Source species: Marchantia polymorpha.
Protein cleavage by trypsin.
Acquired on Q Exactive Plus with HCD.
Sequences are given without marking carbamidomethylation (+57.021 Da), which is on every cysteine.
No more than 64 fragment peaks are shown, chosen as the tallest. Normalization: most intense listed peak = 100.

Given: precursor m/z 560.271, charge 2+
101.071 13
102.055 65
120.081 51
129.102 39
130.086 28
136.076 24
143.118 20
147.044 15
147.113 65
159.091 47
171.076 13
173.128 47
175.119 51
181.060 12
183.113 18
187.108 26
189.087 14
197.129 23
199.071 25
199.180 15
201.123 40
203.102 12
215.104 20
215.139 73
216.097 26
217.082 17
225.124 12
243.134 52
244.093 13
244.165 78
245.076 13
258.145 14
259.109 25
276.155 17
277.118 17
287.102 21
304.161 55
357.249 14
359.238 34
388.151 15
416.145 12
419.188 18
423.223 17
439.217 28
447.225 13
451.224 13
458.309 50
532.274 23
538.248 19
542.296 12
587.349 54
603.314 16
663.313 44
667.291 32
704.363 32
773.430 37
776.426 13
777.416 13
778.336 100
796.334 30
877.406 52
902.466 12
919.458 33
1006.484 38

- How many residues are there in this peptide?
  Its length is 9 residues.

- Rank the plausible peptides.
  ELVDMIDER
ID confidence: 0.99
Close rivals: nothing close

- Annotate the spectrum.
  a1 102.055, y1 175.119, a2 215.139, b2-H2O 225.124, b2 243.134, y2 304.161, y3 419.188, b4-H2O 439.217, y4 532.274, y5 663.313, y6 778.336, y7 877.406